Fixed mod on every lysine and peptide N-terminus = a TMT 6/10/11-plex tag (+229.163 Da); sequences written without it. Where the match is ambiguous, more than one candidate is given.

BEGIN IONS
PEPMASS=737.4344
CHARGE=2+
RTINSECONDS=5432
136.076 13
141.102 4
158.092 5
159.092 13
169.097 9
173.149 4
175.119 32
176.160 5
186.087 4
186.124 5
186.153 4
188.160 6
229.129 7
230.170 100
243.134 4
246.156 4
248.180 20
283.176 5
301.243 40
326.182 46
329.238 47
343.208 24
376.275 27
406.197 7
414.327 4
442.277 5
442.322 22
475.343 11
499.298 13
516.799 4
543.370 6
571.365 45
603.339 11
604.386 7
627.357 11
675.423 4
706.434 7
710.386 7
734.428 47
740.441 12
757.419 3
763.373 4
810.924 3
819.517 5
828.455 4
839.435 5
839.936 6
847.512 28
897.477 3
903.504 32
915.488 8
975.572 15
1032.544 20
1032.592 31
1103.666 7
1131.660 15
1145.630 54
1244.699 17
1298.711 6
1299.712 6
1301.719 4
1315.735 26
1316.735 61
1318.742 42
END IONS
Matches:
1. VLEYLQGVPAR | very high
Modifications: only the fixed ones; Matched intensity: 69%; Bond coverage: 10 of 10; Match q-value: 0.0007; Protein's organism: Drosophila melanogaster
What each peak is:
ion	m/z
y1	175.12
y2	246.16
y3	343.21
y4	442.28
y5	499.30
y6	627.36
y7	740.44
y8	903.50
y9	1032.54
y10	1145.63
b1	329.24
b2	442.32
b3	571.37
b4	734.43
b5	847.51
b6	975.57
b7	1032.59
b8	1131.66
y1-NH3	158.09
y2-NH3	229.13
y3-NH3	326.18
a1	301.24
a2	414.33
a3	543.37
a4	706.43
a5	819.52
a8	1103.67
int(PA-CO)	141.10
int(PA)	169.10
int(QG)	186.09
int(LE)	243.13
int(LEY)	406.20
immonium Y	136.08
intact tag	230.17

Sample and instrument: The sample originates from Drosophila melanogaster. Experimental condition: run type: fraction series; strain: w1118; material: thorax (skeletal muscle), male; mixed conditions: age 1 week and 8 weeks; fraction: 7. Digestion protease: trypsin. Spectra were recorded on Orbitrap Fusion using HCD fragmentation.